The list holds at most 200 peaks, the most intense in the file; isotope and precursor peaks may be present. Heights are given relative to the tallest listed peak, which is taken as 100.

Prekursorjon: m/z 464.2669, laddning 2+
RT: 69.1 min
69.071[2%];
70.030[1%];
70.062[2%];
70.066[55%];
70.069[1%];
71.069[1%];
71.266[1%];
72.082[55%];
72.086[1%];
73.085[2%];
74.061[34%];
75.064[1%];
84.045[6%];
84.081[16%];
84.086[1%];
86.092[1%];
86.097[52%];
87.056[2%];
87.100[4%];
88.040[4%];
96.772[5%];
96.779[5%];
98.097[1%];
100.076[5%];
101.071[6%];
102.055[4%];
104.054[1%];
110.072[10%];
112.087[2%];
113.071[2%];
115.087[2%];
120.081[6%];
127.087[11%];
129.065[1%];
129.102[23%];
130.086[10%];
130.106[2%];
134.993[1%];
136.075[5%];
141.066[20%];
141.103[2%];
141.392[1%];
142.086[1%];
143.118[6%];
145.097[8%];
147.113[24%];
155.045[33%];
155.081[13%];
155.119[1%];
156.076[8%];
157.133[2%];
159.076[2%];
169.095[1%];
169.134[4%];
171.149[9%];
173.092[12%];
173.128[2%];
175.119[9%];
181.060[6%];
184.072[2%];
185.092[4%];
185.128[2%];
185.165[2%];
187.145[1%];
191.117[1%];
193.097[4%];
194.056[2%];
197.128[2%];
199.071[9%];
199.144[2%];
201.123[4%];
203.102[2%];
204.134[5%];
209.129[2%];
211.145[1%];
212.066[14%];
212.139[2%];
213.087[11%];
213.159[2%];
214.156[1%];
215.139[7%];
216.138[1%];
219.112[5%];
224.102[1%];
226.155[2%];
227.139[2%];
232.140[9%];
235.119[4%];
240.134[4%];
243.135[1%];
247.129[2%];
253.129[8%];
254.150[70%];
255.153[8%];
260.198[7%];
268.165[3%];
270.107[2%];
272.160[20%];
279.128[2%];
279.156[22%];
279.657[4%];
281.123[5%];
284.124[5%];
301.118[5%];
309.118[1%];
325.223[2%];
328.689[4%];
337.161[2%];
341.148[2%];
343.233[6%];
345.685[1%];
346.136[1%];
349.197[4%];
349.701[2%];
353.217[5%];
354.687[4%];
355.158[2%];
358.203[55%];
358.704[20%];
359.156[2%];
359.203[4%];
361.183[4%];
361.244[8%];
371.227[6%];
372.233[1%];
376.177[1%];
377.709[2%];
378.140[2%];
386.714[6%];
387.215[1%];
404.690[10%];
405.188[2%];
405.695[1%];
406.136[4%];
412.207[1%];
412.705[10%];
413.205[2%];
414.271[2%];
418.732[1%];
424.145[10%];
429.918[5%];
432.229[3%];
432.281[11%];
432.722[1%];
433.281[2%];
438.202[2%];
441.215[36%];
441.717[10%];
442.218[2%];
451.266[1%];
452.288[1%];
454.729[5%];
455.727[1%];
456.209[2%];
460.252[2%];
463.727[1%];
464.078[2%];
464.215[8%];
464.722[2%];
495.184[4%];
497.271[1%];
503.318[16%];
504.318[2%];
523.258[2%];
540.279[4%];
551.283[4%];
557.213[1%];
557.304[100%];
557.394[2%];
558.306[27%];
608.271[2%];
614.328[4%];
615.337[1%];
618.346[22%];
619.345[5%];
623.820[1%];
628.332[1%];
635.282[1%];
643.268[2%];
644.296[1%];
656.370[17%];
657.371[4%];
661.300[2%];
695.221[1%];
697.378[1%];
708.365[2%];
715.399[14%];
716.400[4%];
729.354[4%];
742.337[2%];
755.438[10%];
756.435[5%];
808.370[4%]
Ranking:
1) ATVVPVEGR - 99%
Modifications: none | Calculated monoisotopic mass: 926.5185 Da | Bond coverage: 7 of 8 | Specificity: one end was not made by the enzyme
Assigned peaks: 70.07 imm. P, 71.07 imm. P 13C, 72.08 imm. V, 73.09 imm. V 13C, 74.06 imm. T, 75.06 imm. T 13C, 84.05 imm. E-H2O, 102.06 imm. E, 112.09 imm. R-NH3, 145.10 a2, 155.08 b2-H2O, 173.09 b2, 175.12 y1, 232.14 y2, 254.15 b3-H2O, 255.15 b3-H2O 13C, 272.16 b3, 279.16 y5²⁺, 279.66 y5²⁺ 13C, 328.69 y6²⁺, 343.23 a4, 353.22 b4-H2O, 361.18 y3, 371.23 b4, 372.23 b4 13C, 460.25 y4, 540.28 y5-NH3, 557.30 y5, 558.31 y5 13C, 656.37 y6, 657.37 y6 13C, 755.44 y7

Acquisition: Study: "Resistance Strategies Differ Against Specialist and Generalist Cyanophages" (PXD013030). Recorded for this sample: organism: Synechococcus; treatment: cyanophage infection. Digestion of the proteins employed trypsin. Fragment spectra were generated by HCD and measured on Q Exactive.